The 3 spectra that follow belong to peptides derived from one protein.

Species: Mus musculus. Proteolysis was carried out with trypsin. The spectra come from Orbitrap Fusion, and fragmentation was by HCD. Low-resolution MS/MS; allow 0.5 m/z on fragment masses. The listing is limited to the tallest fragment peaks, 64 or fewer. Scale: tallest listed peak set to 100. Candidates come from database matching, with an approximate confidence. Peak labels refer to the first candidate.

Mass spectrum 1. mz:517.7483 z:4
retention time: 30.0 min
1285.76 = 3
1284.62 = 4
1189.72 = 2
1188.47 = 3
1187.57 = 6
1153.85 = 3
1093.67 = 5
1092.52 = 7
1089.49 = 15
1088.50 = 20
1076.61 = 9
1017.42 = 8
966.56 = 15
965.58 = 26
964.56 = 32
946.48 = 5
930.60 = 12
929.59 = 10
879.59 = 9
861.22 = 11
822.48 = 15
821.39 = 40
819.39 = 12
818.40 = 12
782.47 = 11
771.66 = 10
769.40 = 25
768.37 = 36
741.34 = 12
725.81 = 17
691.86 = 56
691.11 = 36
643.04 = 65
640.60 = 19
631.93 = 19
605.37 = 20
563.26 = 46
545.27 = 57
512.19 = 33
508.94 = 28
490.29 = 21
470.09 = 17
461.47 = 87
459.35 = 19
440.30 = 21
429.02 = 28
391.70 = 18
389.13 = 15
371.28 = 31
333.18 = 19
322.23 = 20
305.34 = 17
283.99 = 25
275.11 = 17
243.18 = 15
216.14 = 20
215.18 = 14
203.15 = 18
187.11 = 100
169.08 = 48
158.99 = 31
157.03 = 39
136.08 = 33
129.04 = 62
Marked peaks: y1-H2O or y2 2+ = 157.03 | b2 = 216.14 | y11 3+ = 429.02 | y3 = 440.30 | y12 3+ = 461.47 | b5 = 545.27 | y11 2+ = 643.04 | y15 2+ = 819.39 | y7 = 930.60 | y8 = 1017.42 | y9 = 1088.50 | y9 isotope = 1089.49 | y10 = 1187.57 | y10 isotope = 1188.47 | y11 = 1284.62 | y11 isotope = 1285.76
Rank 1: QSESIAAPPVASEDMDKHR
Confidence in the match: 99%
Also possible: none

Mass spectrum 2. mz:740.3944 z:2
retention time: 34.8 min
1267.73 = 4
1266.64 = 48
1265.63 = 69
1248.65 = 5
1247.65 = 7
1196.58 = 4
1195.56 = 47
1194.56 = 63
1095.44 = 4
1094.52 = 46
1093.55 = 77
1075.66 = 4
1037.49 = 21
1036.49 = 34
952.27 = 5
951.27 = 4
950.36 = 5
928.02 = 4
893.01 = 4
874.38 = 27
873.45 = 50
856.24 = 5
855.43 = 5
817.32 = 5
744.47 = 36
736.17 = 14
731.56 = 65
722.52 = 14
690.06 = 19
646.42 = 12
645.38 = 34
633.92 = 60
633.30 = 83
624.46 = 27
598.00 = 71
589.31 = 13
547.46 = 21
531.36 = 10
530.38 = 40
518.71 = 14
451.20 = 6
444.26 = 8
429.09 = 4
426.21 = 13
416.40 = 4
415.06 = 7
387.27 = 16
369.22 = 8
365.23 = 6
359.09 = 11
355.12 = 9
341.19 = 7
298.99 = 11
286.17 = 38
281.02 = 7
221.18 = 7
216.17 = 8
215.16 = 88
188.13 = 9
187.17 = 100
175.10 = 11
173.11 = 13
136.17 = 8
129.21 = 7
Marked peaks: Imm-Y = 136.17 | y1 = 175.10 | a2 = 187.17 | b2 = 215.16 | b3 = 286.17 | a4 = 359.09 | b4-H2O = 369.22 | b4 = 387.27 | y3 = 416.40 | b5-H2O = 426.21 | b5 = 444.26 | y9 2+ = 518.71 | y5 = 530.38 | y5 isotope = 531.36 | y10 2+ = 547.46 | b6-H2O = 589.31 | y11 2+ = 598.00 | y12-H2O 2+ = 624.46 | y12 2+ = 633.30 | y6 = 645.38 | y6 isotope = 646.42 | y13 2+ = 690.06 | precursor-H2O 2+ = 731.56 | y7 = 744.47 | b8-H2O = 817.32 | y8-H2O = 855.43 | y8 = 873.45 | y8 isotope = 874.38 | b9 = 950.36 | b9 isotope = 951.27 | y9 = 1036.49 | y9 isotope = 1037.49 | y10-H2O = 1075.66 | y10 = 1093.55 | y10 isotope = 1094.52 | y11 = 1194.56 | y11 isotope = 1195.56 | y12-H2O = 1247.65 | y12 = 1265.63 | y12 isotope = 1266.64
Rank 1: TLATGYEVDGGKLR
Confidence in the match: 99%
Also possible: none

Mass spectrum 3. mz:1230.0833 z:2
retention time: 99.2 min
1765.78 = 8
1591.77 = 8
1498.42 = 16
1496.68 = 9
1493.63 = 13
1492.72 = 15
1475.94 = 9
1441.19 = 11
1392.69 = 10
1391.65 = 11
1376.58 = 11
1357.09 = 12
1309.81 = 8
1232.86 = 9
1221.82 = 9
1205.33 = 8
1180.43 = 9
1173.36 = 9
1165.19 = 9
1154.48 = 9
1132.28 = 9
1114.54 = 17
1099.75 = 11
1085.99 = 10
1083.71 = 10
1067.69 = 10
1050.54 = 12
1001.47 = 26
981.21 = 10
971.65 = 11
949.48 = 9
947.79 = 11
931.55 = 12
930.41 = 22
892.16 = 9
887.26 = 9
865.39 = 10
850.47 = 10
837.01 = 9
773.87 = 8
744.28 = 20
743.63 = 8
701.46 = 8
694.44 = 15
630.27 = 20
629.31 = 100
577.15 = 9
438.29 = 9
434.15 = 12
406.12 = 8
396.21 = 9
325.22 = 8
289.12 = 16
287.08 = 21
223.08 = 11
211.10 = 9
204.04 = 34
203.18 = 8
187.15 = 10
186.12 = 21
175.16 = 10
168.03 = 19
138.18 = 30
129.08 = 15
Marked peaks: y1 = 175.16 | b3 = 287.08 | y2 = 289.12 | a4 = 406.12 | b4 = 434.15 | y5 = 629.31 | y5 isotope = 630.27 | b6 = 694.44 | y6 = 744.28 | b8-H2O = 850.47 | y7 = 930.41 | y7 isotope = 931.55 | b9-H2O = 949.48 | y8 = 1001.47 | b10-H2O = 1050.54 | y9 = 1114.54 | y11 = 1391.65 | y11 isotope = 1392.69 | y12 = 1492.72 | y12 isotope = 1493.63 | y13 = 1591.77 | y15 = 1765.78
Rank 1: TGQFFLSSVTYNLAWDPQDNR
Confidence in the match: 99%
Also possible: none

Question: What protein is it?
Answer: DmX-like protein 2 (Dmxl2, Q8BPN8).